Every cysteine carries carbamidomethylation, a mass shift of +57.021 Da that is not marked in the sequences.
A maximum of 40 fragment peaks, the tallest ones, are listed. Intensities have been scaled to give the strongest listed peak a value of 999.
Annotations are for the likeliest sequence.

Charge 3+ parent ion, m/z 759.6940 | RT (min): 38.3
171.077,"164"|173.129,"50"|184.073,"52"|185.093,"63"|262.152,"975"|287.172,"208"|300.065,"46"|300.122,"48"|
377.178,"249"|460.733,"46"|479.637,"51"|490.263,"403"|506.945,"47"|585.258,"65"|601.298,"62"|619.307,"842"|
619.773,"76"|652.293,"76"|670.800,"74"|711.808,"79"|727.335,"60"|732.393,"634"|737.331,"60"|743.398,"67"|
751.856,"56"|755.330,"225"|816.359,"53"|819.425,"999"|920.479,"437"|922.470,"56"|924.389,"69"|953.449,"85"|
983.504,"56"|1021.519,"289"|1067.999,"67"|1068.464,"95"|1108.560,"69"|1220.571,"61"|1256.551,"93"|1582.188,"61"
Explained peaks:
b3-H2O 184.073
y2 262.152
y3 377.178
y8²⁺ 460.733
y4 490.263
b12²⁺ 585.258
y5-H2O 601.298
y5 619.307
b13-H2O²⁺ 619.773
y6 732.393
y7 819.425
y8 920.479
b10 953.449
y9 1021.519
b11 1068.464
y10 1108.560
b13 1256.551
Peptide: GSGLEGDHLSDTSTTSLELDSR
Assignment confidence: firm
Lower-ranked matches: n/a
PTMs: none
Backbone bonds with an ion: 11 of 21
Protein: Parathyroid hormone-related protein (PTHLH, P12272)
Position in protein: 154-175
Taxon: Homo sapiens
Order taken from the database: G1-S10, S21-R22

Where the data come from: The sample analysed here came from Homo sapiens. The spectra were recorded with HCD fragmentation.